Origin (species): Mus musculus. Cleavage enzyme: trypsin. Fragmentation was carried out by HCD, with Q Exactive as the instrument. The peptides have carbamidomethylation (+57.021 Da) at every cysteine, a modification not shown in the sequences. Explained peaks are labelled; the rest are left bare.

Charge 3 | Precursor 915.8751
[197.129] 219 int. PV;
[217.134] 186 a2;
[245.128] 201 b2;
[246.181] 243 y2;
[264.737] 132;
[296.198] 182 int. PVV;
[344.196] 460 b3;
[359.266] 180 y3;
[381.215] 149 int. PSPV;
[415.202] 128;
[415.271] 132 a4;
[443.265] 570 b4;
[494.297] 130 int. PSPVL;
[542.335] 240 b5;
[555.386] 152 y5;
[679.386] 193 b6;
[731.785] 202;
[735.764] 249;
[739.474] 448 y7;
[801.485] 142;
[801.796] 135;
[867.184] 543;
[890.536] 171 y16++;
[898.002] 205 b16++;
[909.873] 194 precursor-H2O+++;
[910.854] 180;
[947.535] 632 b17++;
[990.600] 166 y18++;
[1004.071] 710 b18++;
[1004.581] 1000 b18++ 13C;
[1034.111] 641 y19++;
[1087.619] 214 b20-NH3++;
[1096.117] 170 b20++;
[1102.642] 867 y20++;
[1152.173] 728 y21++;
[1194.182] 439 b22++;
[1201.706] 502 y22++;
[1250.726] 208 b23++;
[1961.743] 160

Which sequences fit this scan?
FPVVVHSVTPSLRDFLVIPSPVLVK
Estimated confidence: firm

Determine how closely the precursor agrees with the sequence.
The computed m/z is 915.8737; the error is therefore +1.5 ppm.